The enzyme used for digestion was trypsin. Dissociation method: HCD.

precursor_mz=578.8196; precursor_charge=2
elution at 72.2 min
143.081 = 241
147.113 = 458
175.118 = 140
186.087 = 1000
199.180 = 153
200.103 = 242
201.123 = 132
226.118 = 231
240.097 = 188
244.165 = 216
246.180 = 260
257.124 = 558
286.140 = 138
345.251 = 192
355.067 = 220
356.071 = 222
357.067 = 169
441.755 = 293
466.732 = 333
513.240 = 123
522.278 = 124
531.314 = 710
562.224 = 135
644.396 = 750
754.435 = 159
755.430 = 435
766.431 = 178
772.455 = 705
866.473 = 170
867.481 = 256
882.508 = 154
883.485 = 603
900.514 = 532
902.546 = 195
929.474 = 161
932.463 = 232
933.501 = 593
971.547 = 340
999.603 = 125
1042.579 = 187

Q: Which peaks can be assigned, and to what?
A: 147.113 [y1 +K]; 246.180 [y2 +V]; 345.251 [y3 +V]; 531.314 [y5 +GE]; 644.396 [y6 +L]; 772.455 [y7 +Q]; 900.514 [y8 +Q]; 971.547 [y9 +A]; 1042.579 [y10 +A]; 186.087 [b2 +[+43.0058]-AA]; 257.124 [b3 +A]; 513.240 [b5 +QQ]; 754.435 [y7-H2O]; 755.430 [y7-NH3]; 882.508 [y8-H2O]; 883.485 [y8-NH3]; 441.755 [y8-H2O^2]; 143.081 [internal-AA]; 200.103 [internal-AQ]; 286.140 [internal-GEV]

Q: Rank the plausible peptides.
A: [+43.0058]-AAAQQLGEVVK (confidence 99%)

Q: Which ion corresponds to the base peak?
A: m/z 186.087 is assigned as b2, that is, the first 2 residues (AA), charge 1+.

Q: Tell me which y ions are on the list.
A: y1, y2, y3, y5, y6, y7, y8, y9 and y10.

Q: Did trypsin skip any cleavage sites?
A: None.

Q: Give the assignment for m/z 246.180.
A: m/z 246.180 corresponds to y2, i.e. the last 2 residues (VK), charge 1+.